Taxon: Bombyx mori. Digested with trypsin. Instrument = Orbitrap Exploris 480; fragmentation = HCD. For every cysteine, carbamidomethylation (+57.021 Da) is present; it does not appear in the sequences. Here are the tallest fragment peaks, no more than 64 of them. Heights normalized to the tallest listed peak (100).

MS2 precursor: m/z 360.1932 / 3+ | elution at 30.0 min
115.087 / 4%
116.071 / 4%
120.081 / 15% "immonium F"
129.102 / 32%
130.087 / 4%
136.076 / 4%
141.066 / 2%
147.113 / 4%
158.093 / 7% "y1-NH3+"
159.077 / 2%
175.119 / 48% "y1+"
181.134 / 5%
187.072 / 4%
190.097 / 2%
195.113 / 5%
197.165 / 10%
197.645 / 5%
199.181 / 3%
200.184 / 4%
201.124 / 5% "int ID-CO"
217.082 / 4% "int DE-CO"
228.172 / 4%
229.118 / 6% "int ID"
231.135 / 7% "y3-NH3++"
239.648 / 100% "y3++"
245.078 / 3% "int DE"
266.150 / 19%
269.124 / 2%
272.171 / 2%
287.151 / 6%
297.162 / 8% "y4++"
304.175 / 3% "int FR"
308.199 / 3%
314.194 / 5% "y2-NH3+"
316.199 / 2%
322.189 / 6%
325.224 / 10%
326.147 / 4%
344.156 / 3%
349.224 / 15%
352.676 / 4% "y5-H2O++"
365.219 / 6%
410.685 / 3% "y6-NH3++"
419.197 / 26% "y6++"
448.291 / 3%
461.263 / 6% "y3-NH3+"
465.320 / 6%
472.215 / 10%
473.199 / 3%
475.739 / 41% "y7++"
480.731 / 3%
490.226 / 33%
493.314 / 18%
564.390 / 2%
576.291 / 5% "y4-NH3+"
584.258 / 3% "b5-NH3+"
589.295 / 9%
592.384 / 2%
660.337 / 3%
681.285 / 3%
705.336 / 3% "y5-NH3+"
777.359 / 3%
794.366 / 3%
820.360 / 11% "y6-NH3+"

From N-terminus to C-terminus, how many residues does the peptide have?
The peptide is 8 residues long.

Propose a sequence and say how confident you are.
KIDEDFRR, probability 99%

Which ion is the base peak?
m/z 239.648, ion y3++, the last 3 residues (FRR), charge 2+.